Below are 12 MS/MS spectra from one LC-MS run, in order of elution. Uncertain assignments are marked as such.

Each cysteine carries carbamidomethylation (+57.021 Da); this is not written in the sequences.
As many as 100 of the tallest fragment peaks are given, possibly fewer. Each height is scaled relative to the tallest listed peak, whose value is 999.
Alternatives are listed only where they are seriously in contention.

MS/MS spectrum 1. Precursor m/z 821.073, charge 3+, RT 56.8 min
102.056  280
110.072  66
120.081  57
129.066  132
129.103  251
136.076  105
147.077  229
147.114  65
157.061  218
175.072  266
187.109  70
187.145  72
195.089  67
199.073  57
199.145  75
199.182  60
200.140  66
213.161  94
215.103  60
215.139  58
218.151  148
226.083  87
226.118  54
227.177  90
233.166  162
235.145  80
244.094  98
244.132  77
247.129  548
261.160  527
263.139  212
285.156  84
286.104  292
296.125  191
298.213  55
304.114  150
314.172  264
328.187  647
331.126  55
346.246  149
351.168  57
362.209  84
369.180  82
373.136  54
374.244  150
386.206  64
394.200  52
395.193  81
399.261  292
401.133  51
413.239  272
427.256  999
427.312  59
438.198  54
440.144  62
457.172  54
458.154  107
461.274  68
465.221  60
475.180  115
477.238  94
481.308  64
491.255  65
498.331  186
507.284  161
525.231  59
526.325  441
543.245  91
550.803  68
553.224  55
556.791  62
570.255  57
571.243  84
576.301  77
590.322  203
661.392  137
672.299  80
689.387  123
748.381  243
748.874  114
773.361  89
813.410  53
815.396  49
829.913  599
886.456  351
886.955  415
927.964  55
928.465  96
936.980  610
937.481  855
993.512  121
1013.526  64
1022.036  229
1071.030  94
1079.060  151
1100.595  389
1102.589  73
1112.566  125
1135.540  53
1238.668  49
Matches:
1) SSENGLTLYSNGHPNEVSLDKAK picked at isotope +1 | 99%
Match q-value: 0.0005
Fragment ions: imm. E = 102.06; imm. H = 110.07; y(1)-H2O = 129.10; imm. Y = 136.08; a(2) = 147.08; y(1) = 147.11; b(2)-H2O = 157.06; b(2) = 175.07; y(2)-H2O = 200.14; y(2) = 218.15; int NGL = 285.16; b(3)-H2O = 286.10; b(3) = 304.11; int SEN = 331.13; y(3) = 346.25; int NGLT = 386.21; b(4)-NH3 = 401.13; b(5)-H2O = 457.17; b(5)-NH3 = 458.15; y(4) = 461.27; b(5) = 475.18; y(10)++ = 550.80; b(6)-H2O = 570.26; b(6)-NH3 = 571.24; y(6) = 661.39; b(13)-NH3++ = 672.30; y(14)++ = 748.38; y(15)++ = 829.91; y(16)++ = 886.46; y(16)++ isotope = 886.96; y(17)-NH3++ = 928.47; y(17)++ = 936.98; y(17)++ isotope = 937.48; y(19)-NH3++ = 1013.53; y(19)++ = 1022.04; y(20)++ = 1079.06; y(10) = 1100.60

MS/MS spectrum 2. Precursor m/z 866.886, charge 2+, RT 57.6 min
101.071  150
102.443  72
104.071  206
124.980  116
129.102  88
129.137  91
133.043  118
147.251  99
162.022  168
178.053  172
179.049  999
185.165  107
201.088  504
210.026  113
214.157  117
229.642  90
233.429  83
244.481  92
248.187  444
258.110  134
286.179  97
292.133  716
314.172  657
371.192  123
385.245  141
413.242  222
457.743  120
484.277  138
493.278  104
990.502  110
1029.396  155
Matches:
1) AEIVAGPENSCGGAQIC | 90%
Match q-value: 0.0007
Peptide ends: one end was not made by the enzyme
Fragment ions: imm. Q = 101.07; imm. C(cam) = 133.04; y(1) = 179.05; b(2) = 201.09; a(3) = 286.18; y(2) = 292.13; b(3) = 314.17; a(4) = 385.25; b(4) = 413.24; b(5) = 484.28

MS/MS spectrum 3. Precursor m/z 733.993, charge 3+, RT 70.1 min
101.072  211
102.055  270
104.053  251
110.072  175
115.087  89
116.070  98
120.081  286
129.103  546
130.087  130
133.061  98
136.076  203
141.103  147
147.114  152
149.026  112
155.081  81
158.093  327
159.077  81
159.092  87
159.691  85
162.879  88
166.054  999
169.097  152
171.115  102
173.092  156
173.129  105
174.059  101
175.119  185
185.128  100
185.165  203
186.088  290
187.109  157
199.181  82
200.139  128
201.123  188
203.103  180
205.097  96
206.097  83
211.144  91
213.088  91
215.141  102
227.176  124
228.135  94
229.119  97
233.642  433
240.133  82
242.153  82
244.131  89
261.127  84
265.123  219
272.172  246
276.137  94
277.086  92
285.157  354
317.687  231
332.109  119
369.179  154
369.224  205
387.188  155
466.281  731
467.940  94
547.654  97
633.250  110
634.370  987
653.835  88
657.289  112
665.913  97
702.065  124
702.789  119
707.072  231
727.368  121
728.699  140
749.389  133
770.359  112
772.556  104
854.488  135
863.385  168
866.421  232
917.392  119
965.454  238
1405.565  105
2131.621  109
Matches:
1) NAVQDELM(+15.99)EGMTDDPAPPPR picked at isotope +1 | 65%
2) NAVQDELMEGM(+15.99)TDDPAPPPR picked at isotope +1 | 30%
Fragment ions for the first candidate: imm. Q = 101.07; imm. E = 102.06; imm. M = 104.05; a(2) = 158.09; y(1) = 175.12; b(2) = 186.09; y(4)++ = 233.64; y(2) = 272.17; b(3) = 285.16; y(6)++ = 317.69; int TDD = 332.11; y(3) = 369.22; y(4) = 466.28; y(6) = 634.37; b(6) = 657.29; y(7) = 749.39; b(7) = 770.36; b(8) = 917.39; y(9) = 965.45

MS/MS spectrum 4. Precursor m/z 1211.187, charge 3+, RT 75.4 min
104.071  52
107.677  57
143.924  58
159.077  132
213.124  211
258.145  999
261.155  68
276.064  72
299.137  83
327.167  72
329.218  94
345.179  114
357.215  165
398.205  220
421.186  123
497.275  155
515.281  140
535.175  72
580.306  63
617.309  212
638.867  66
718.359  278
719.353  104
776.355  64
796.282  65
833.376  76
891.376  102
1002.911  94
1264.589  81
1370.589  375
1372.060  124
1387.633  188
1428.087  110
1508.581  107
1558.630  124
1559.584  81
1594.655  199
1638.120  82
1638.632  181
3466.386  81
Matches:
1) TGVVSATCDPYFDNVGCGHPGCSPVYDTPVCNK picked at isotope +1 | 90%
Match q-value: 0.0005
Fragment ions: b(2) = 159.08; b(3) = 258.15; y(2) = 261.16; int CD = 276.06; a(4) = 329.22; b(4) = 357.22; y(3) = 421.19; b(6)-H2O = 497.28; b(6) = 515.28; y(5) = 617.31; y(6) = 718.36; b(8) = 776.36; y(7) = 833.38; b(9) = 891.38; y(18)++ = 1002.91; y(24)++ = 1370.59; y(25)++ = 1428.09; y(27)++ = 1558.63; b(32)-H2O = 3466.39

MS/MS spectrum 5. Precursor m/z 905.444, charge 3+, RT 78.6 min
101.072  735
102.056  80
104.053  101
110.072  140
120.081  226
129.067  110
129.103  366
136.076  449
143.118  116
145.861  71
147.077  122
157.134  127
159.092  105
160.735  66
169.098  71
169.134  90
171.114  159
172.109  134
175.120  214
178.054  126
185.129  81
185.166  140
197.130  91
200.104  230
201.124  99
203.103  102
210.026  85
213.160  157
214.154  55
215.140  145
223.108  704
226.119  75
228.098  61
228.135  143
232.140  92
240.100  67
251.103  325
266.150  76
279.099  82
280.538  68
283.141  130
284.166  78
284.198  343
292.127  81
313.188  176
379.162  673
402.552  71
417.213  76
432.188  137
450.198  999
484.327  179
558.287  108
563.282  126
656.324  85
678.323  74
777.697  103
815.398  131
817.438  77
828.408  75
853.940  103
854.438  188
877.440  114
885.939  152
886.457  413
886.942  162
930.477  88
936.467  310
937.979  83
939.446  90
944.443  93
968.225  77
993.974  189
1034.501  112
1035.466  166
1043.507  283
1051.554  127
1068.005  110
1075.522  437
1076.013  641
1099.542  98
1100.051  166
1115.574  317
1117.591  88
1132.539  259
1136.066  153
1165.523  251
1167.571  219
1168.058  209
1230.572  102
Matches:
1) SYQAIYDTPSVKEDPSNWM(+15.99)PVLR picked at isotope +2 | 99%
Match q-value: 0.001
Fragment ions: imm. Q = 101.07; imm. E = 102.06; imm. M = 104.05; imm. Y = 136.08; imm. W = 159.09; y(1) = 175.12; a(2) = 223.11; b(2) = 251.10; int QAI = 313.19; b(3) = 379.16; b(4)-H2O = 432.19; b(4) = 450.20; y(4) = 484.33; y(9)++ = 558.29; b(5) = 563.28; int PSVKED = 656.32; y(6) = 817.44; y(14)-H2O++ = 828.41; y(15)-CH4SO++ = 853.94; y(15)-CH4SO++ isotope = 854.44; y(15)-NH3++ = 877.44; y(15)++ = 885.94; y(16)++ = 936.47; b(17)-H2O++ = 939.45; y(17)++ = 993.97; y(18)++ = 1075.52; y(9) = 1115.57; y(20)++ = 1167.57; y(10) = 1230.57

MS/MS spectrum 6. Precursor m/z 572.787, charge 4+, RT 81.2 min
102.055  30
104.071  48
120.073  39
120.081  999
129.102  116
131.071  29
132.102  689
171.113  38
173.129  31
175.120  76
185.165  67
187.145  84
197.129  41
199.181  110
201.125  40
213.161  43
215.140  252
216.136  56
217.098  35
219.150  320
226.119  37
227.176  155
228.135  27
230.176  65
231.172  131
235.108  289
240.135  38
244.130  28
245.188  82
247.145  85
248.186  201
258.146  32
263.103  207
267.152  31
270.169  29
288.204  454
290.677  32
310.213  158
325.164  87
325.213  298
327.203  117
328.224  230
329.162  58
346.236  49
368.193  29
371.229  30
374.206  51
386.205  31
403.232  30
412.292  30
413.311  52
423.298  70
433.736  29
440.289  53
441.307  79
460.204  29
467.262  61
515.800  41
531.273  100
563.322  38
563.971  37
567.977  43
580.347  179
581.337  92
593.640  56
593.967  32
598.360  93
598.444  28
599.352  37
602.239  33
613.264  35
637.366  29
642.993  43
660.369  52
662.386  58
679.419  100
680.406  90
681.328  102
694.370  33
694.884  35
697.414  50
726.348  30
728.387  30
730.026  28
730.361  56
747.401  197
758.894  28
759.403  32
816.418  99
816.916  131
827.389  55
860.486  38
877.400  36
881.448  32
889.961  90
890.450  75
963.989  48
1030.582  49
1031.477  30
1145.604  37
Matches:
1) VFDFFDENKDGLISKEDLR picked at isotope +1 | 98%
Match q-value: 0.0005
Fragment ions: imm. E = 102.06; imm. F = 120.08; y(1) = 175.12; a(2) = 219.15; b(2) = 247.15; y(2) = 288.20; int GLIS = 371.23; y(6)++ = 374.21; y(3)-NH3 = 386.21; y(3) = 403.23; int SKED = 460.20; y(9)++ = 515.80; y(15)+++ = 593.64; y(11)++ = 637.37; y(5) = 660.37; y(18)+++ = 730.03; y(18)+++ isotope = 730.36; y(6) = 747.40; y(13)++ = 758.89; y(14)++ = 816.42; y(14)++ isotope = 816.92; y(7) = 860.49; y(15)-NH3++ = 881.45; y(15)++ = 889.96; y(9) = 1030.58; y(10) = 1145.60

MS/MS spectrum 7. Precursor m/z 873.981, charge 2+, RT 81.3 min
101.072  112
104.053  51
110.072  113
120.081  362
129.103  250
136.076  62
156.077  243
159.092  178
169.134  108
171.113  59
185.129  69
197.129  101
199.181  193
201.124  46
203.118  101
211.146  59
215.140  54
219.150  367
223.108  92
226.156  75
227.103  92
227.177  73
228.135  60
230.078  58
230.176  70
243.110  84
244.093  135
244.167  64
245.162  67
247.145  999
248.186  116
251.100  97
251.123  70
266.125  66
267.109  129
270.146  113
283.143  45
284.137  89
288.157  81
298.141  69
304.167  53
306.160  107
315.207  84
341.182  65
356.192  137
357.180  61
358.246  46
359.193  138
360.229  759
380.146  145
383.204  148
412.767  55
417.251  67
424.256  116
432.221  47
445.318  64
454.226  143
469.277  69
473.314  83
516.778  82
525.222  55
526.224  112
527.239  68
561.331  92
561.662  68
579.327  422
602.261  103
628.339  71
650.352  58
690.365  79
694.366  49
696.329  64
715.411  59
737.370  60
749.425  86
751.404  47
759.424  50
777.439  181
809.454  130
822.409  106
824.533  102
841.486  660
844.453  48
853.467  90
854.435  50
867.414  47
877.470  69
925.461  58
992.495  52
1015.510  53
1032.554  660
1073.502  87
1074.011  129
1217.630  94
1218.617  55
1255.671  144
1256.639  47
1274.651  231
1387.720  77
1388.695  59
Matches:
1) FVLIGGQPLNEPVVQH | 99%
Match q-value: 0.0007
Peptide ends: one end was not made by the enzyme
Fragment ions: imm. Q = 101.07; imm. H = 110.07; imm. F = 120.08; y(1) = 156.08; int PV-CO = 169.13; int IG = 171.11; int PV = 197.13; int LI-CO = 199.18; int PL = 211.15; a(2) = 219.15; int EP = 227.10; int LI = 227.18; int LN = 228.14; int GGQ = 243.11; int NE = 244.09; b(2) = 247.15; y(2)-H2O = 266.13; y(2)-NH3 = 267.11; y(2) = 284.14; int IGGQ = 356.19; int LNE = 357.18; b(3) = 360.23; y(3) = 383.20; int PVVQ = 424.26; a(4) = 445.32; b(4) = 473.31; y(9)++ = 516.78; y(5) = 579.33; int PLNEPV = 650.35; y(6)-H2O = 690.37; y(13)++ = 694.37; b(7) = 715.41; y(7) = 822.41; y(9) = 1032.55; y(11) = 1217.63; y(12)-H2O = 1256.64; y(12) = 1274.65

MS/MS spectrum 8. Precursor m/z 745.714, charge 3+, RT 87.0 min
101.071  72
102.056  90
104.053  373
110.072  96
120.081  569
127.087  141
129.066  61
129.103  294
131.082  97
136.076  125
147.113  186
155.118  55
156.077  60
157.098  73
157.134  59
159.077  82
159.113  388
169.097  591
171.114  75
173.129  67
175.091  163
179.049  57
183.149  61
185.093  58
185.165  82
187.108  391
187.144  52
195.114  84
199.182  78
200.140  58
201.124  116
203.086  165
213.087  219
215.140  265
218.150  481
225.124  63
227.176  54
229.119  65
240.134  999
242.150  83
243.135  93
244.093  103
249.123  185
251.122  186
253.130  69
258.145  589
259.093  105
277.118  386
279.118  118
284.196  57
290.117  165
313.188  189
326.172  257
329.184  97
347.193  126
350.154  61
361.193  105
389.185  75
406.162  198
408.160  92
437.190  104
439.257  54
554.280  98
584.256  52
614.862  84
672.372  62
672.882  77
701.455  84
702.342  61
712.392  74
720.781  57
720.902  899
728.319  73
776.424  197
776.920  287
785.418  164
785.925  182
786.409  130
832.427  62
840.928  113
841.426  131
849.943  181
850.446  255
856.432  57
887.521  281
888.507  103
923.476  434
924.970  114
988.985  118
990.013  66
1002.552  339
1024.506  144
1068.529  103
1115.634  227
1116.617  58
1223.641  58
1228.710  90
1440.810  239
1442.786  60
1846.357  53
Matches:
1) VSAMFEEPDLIDGEKLLEAK picked at isotope +1 | 99%
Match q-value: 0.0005
Fragment ions: imm. E = 102.06; imm. M = 104.05; imm. F = 120.08; y(1)-H2O = 129.10; int SA-CO = 131.08; y(1) = 147.11; int SA = 159.08; a(2) = 159.11; b(2)-H2O = 169.10; int AM-CO = 175.09; int PD-CO = 185.09; b(2) = 187.11; int LI-CO = 199.18; y(2)-H2O = 200.14; y(2)-NH3 = 201.12; int AM = 203.09; int PD = 213.09; int LE-CO = 215.14; y(2) = 218.15; int LE-H2O = 225.12; int LI = 227.18; int DL = 229.12; b(3)-H2O = 240.13; int LE = 243.14; int FE-CO = 249.12; int MF-CO = 251.12; b(3) = 258.15; int EE = 259.09; int FE = 277.12; int MF = 279.12; int SAM = 290.12; int PDL = 326.17; y(3)-H2O = 329.18; y(3) = 347.19; int AMF = 350.15; a(4) = 361.19; b(4) = 389.19; int FEE = 406.16; int MFE = 408.16; int PDLI = 439.26; int PDLID = 554.28; y(11)++ = 614.86; y(12)++ = 672.37; y(6) = 701.46; y(13)-NH3++ = 712.39; y(13)++ = 720.90; y(14)-H2O++ = 776.42; y(14)-NH3++ = 776.92; y(14)++ = 785.42; y(14)++ isotope = 785.93; y(15)-H2O++ = 840.93; y(15)-NH3++ = 841.43; y(15)++ = 849.94; y(15)++ isotope = 850.45; y(8) = 887.52; y(16)++ = 923.48; y(17)++ = 988.99; y(9) = 1002.55; y(18)++ = 1024.51; y(10) = 1115.63; y(11) = 1228.71; y(13) = 1440.81

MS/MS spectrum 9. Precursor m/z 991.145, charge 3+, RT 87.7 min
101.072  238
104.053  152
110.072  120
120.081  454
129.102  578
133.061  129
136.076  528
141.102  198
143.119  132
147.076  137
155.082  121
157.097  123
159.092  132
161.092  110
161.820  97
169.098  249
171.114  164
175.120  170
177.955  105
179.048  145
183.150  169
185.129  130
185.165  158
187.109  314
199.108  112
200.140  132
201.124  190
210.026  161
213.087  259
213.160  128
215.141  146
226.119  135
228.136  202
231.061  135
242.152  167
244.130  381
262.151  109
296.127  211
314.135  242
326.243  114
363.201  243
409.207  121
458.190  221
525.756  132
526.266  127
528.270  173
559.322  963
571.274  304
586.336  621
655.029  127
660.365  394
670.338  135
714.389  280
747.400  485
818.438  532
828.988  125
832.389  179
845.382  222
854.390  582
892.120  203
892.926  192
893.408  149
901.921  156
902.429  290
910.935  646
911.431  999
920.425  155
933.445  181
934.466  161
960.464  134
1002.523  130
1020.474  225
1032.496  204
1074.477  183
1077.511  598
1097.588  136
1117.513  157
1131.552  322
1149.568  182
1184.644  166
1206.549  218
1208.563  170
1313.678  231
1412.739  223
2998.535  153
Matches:
1) GSSGGTFTELLVLPDTTSEGSDASTPVTSR picked at isotope +2 | 90%
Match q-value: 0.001
Fragment ions: imm. F = 120.08; y(1) = 175.12; y(2) = 262.15; int PDT-H2O = 296.13; int PDT = 314.14; int LLV = 326.24; y(3) = 363.20; y(5) = 559.32; y(6) = 660.37; y(7) = 747.40; y(8) = 818.44; y(17)-H2O++ = 845.38; y(17)++ = 854.39; y(18)-H2O++ = 901.92; y(18)-NH3++ = 902.43; y(18)++ = 910.94; y(18)++ isotope = 911.43; y(19)++ = 960.46; b(11)-H2O = 1032.50; y(11) = 1077.51; b(12)-H2O = 1131.55; b(12) = 1149.57; y(12) = 1206.55

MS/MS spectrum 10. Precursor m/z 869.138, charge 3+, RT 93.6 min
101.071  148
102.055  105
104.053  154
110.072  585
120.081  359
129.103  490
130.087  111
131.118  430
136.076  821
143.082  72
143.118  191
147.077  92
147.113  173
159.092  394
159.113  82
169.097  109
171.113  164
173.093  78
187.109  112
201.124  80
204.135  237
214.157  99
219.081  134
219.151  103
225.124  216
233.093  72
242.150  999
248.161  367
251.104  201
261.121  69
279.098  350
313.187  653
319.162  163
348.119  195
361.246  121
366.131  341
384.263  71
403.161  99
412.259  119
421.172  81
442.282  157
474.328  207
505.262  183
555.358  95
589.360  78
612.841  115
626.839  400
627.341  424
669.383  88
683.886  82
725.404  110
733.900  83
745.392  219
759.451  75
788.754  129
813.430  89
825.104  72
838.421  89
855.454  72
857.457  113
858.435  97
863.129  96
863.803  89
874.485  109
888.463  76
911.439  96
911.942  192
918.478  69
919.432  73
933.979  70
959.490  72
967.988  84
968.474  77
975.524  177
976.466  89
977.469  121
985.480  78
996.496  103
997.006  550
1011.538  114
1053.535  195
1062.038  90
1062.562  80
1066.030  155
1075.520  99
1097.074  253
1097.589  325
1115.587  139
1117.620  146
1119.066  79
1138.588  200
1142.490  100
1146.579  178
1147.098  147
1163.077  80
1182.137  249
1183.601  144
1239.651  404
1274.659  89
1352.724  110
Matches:
1) LQAVAEKDFIHITYTDAVDLLTK picked at isotope +1 | 99%
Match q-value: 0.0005
Fragment ions: imm. Q = 101.07; imm. E = 102.06; imm. H = 110.07; imm. F = 120.08; y(1)-H2O = 129.10; y(1)-NH3 = 130.09; imm. Y = 136.08; int AV-CO = 143.12; y(1) = 147.11; int AV = 171.11; a(2) = 214.16; b(2)-NH3 = 225.12; b(2) = 242.15; y(2) = 248.16; b(3) = 313.19; y(3) = 361.25; a(4) = 384.26; b(4) = 412.26; y(4) = 474.33; y(5) = 589.36; b(11)++ = 626.84; b(11)++ isotope = 627.34; b(13)-NH3++ = 725.40; b(13)++ = 733.90; y(13)++ = 745.39; y(7) = 759.45; b(8)-NH3 = 838.42; b(8) = 855.45; y(8)-NH3 = 857.46; prec-NH3+++ = 863.13; y(8) = 874.49; y(9) = 975.52; b(9)-NH3 = 985.48; b(19)++ = 1066.03; y(19)++ = 1097.07; b(10)-H2O = 1097.59; b(10) = 1115.59; y(10) = 1138.59; y(21)++ = 1182.14; y(11) = 1239.65; y(12) = 1352.72

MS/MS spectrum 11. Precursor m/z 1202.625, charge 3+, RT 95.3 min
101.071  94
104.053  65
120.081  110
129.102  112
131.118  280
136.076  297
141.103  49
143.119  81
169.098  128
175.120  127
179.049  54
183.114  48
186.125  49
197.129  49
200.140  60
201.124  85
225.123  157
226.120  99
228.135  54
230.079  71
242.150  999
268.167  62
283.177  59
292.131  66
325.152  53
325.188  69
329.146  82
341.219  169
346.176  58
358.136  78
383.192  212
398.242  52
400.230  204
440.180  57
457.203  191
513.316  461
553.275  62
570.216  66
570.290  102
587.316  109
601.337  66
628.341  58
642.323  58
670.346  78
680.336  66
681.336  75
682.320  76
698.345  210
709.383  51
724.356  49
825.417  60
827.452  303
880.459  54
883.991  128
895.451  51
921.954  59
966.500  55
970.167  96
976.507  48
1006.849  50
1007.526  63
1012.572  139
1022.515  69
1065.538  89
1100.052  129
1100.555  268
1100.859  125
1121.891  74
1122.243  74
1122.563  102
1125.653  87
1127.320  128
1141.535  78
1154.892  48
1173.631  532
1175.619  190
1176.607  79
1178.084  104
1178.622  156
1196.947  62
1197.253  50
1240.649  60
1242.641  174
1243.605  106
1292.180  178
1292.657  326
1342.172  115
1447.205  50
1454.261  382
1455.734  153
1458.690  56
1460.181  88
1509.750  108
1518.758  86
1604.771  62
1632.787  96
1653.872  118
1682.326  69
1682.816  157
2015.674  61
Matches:
1) LQVGGDQPQVVEGVGEMDLPGKMDIGTLLDLPQR picked at isotope +1 | 90%
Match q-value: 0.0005
Fragment ions: imm. Q = 101.07; imm. M = 104.05; y(1) = 175.12; b(2)-NH3 = 225.12; int GGD = 230.08; b(2) = 242.15; int LPG = 268.17; int PGK = 283.18; int PQV = 325.19; int VGGD = 329.15; b(3) = 341.22; int GGDQ = 358.14; int DLPG = 383.19; b(4) = 398.24; y(3) = 400.23; y(4) = 513.32; b(6) = 570.29; y(5) = 628.34; int PGKMDI = 642.32; b(7)-H2O = 680.34; b(7)-H2O isotope = 681.34; b(7) = 698.35; y(15)++ = 827.45; y(16)++ = 883.99; y(9) = 1012.57; b(10) = 1022.52; y(20)++ = 1100.05; y(20)++ isotope = 1100.56; y(10) = 1125.65; y(22)++ = 1178.08; y(23)++ = 1242.64; y(24)++ = 1292.18; y(27)++ = 1454.26; y(28)-NH3++ = 1509.75; y(31)++ = 1632.79; y(15) = 1653.87; y(32)++ = 1682.33; y(32)++ isotope = 1682.82

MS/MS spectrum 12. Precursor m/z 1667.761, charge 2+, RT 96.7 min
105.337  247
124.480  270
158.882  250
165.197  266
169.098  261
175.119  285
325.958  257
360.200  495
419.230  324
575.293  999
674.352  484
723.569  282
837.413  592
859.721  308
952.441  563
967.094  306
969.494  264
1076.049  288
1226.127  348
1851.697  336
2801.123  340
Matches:
1) GMVDALFQGATGMGTQNAIMNSWDYVSQGQR picked at isotope +1 | 60%
2) something unlisted | 40%
Fragment ions: y(1) = 175.12; y(3) = 360.20; y(5) = 575.29; y(6) = 674.35; y(7) = 837.41; y(8) = 952.44

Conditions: Organism of origin: Marchantia polymorpha. Protease for the digest: trypsin. How were the spectra acquired? On Q Exactive, using HCD.